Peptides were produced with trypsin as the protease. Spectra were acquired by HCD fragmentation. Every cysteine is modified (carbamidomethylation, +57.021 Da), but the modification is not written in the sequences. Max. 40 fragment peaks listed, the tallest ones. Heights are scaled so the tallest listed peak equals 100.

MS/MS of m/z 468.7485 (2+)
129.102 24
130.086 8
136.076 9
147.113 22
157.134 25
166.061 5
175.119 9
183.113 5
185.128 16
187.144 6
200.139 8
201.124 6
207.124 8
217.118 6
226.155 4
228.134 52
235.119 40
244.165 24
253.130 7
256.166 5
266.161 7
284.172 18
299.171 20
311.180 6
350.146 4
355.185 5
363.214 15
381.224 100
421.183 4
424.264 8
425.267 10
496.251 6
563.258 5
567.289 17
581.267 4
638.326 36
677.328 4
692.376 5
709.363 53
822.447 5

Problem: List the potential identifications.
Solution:
1. [Carbamyl]-ALAAADPHK, 0.99

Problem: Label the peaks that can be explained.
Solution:
129.102	y1-H2O
130.086	y1-NH3
147.113	y1
157.134	internal-LA-CO
185.128	internal-LA
200.139	a2
207.124	internal-PH-CO
228.134	b2
235.119	internal-PH
256.166	internal-LAA
266.161	y2-H2O
284.172	y2
299.171	b3
350.146	internal-DPH
355.185	y7++
363.214	y3-H2O
381.224	y3
421.183	internal-ADPH
496.251	y4
567.289	y5
638.326	y6
709.363	y7
822.447	y8

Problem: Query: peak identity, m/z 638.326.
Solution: m/z 638.326 corresponds to y6, i.e. the last 6 residues (AADPHK), charge 1+.

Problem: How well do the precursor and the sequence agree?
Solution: The calculated value is m/z 468.7485, and the resulting error is 0.0 ppm.

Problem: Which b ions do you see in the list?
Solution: b2 and b3.